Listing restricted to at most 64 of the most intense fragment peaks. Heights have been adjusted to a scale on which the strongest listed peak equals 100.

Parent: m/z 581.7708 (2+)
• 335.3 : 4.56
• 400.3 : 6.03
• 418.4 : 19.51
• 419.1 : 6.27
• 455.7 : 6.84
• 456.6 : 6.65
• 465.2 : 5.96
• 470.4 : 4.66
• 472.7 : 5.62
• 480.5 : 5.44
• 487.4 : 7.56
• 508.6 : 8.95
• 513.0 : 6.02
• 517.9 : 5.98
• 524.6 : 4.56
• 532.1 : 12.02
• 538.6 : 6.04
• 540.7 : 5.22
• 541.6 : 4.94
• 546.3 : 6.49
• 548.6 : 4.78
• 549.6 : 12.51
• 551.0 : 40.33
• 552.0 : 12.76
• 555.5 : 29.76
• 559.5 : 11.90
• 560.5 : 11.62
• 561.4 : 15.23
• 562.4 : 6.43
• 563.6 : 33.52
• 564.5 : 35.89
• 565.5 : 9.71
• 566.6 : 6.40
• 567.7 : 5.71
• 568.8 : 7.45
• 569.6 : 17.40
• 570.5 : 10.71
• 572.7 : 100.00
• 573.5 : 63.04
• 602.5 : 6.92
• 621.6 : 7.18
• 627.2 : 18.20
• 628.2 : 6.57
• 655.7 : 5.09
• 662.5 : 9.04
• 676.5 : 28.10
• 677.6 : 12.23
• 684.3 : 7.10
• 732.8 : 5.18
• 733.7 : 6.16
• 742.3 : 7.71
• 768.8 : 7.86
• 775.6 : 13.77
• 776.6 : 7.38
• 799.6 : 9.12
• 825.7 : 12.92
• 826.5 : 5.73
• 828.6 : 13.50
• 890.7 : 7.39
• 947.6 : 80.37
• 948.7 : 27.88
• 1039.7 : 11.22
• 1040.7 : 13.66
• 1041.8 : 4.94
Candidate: SQGDVDSALDR, probability 0.99
Monoisotopic mass: 1161.5262 Da | Precursor mass error: +0.7 ppm | Matched intensity: 35% | Cleavages seen: 4 of 10 | Source protein: 40S ribosomal protein S21 (SELMODRAFT_271040, D8RRX8) | Protein positions: 60-70 | Neutral mass: 1161.527 Da | Stretches of unproven order: S1-Q2, G3-D4, S7-R11
Peak labels: 572.7 is precursor-18(2+), 947.6 is y9, 676.5 is y6, 948.7 is y9 M+1, 561.4 is y5, 775.6 is y7, 677.6 is y6 M+1, 742.3 is b8-18, 487.4 is b5, 776.6 is y7 M+1, 602.5 is b6, 562.4 is y5 M+1, 470.4 is b5-17

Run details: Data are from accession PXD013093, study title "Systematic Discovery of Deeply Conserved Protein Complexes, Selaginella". Species: Selaginella moellendorffii. The sample: run type: fraction series; material: green tissue; extract: native protein extract, size exclusion chromatography; fraction: SEC fraction 23. Proteins were digested with trypsin. Instrument for these spectra: Orbitrap Fusion Lumos. MS2 resolution: low (0.5 m/z tolerance).